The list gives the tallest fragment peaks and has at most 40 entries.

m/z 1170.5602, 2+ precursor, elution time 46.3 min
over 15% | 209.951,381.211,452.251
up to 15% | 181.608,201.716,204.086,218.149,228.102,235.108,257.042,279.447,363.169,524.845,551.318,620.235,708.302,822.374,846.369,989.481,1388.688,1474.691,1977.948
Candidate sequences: {"GAFSPSATFSHDDIQEVVAYAK": "good"}
Modified residues: none | Chemical formula: C105H154N26O35 | Theoretical neutral mass: 2339.1070 Da | Error: -0.5 ppm | Explained intensity: 38% | Bond coverage: 6 of 21 | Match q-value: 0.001 | Species: Dictyostelium discoideum | Order not shown by the fragments: G1-S4, P5-F9, S10-V17, A21-K22
Ion assignments: 218.149: y2, 363.169: b4, 381.211: y3, 452.251: y4, 551.318: y5, 708.302: b14-H2O^2, 989.481: y18^2, 1474.691: y13, 1977.948: y18

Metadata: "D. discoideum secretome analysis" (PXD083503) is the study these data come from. Biological source: Dictyostelium discoideum. Recorded for this sample: material: culture supernatant (secretome); treatment: starvation; time: 6 h; medium: phosphate buffer-sorbitol with 100 µM CaCl2. Protein cleavage by trypsin. The instrument used was Q Exactive.